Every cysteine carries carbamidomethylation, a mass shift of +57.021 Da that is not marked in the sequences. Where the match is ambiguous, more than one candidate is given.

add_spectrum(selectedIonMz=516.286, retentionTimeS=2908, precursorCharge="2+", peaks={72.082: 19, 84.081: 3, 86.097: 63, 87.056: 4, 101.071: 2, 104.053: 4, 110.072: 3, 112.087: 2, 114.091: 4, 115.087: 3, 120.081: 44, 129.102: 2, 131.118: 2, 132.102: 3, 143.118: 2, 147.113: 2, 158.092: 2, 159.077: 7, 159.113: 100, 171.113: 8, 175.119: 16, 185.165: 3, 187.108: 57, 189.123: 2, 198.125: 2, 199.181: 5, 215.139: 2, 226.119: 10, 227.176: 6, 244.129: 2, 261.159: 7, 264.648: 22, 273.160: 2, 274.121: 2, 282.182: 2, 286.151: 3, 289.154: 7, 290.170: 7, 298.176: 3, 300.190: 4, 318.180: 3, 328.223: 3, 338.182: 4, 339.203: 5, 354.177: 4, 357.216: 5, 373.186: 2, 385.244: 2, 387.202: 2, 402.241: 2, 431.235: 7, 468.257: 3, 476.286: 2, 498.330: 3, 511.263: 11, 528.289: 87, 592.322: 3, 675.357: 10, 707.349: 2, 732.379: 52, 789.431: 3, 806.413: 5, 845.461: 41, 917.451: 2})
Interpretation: SVLGFPGAQR
ID confidence: almost certain, 99%
Elemental formula: C46H74N14O13
Theoretical neutral mass: 1030.5560 Da
Intensity explained: 83%
Bonds covered: 6 of 9
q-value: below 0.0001
Protein match: Glu/Leu/Phe/Val dehydrogenase family protein (MXAN_4327, Q1D4C2)
Location: 344-353
Precursor neutral mass: 1030.557 Da
Order not fixed by the main ion series: S1-V2, G7-Q9
Peak annotations:
  72.082 immonium V
  86.097 immonium L/I
  101.071 immonium Q
  112.087 immonium R-NH3
  120.081 immonium F
  143.118 internal LG-CO
  158.092 y1-NH3
  159.113 a2
  171.113 internal LG
  175.119 y1
  187.108 b2
  226.119 internal PGA
  264.648 y5(2+)
  282.182 b3-H2O
  286.151 y2-NH3
  300.190 b3
  318.180 internal LGF
  338.182 y6(2+)
  339.203 b4-H2O
  354.177 internal PGAQ
  357.216 b4
  373.186 internal FPGA
  431.235 y4
  511.263 y5-NH3
  528.289 y5
  675.357 y6
  732.379 y7
  845.461 y8

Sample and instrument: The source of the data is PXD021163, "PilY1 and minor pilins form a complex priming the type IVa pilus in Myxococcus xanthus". The biological material was derived from Myxococcus xanthus DK 1622. The sample: strain: DK1622 derivative. Protein digestion was performed with trypsin. Which instrument? Q Exactive.